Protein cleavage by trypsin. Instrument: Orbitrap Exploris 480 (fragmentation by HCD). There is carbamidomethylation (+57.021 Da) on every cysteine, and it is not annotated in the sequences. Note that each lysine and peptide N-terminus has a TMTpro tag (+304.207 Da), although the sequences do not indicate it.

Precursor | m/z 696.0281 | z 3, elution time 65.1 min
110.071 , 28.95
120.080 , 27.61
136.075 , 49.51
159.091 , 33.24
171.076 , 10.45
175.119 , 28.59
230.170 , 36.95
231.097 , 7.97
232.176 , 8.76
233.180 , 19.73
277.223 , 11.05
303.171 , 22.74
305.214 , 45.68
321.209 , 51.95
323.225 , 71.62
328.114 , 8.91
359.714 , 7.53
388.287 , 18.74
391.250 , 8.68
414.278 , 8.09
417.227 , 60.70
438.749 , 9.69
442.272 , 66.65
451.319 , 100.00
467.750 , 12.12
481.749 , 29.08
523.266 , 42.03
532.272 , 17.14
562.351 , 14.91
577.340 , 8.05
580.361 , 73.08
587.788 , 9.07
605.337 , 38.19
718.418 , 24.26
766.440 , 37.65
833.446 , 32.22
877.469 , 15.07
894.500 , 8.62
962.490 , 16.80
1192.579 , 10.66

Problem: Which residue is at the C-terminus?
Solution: Residue: lysine (K).

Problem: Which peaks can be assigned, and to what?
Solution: y1 (451.32); y2 (580.36); y3 (766.44); y4 (894.50); b1 (442.27); b2 (605.34); b2²⁺ (303.17); b3 (718.42); b3²⁺ (359.71); b4 (833.45); b4²⁺ (417.23); b5 (962.49); b5²⁺ (481.75); b6²⁺ (532.27); b7 (1192.58); y2-H2O (562.35); y4-NH3 (877.47); y4-H2O²⁺ (438.75); b6-H2O²⁺ (523.27); b7-H2O²⁺ (587.79); a1 (414.28); a2 (577.34); int ET (231.10); H immonium (110.07); Y immonium (136.08); W immonium (159.09); intact tag (305.21)

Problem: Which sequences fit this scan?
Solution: HYLDETEQWEK
Posterior probability: 99%

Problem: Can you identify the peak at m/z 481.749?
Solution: The identity of the m/z 481.749 peak is b5²⁺: the first 5 residues (HYLDE), charge 2+.

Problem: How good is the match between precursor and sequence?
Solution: Computed m/z 696.0294, giving -1.9 ppm error.

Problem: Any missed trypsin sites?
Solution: No missed sites.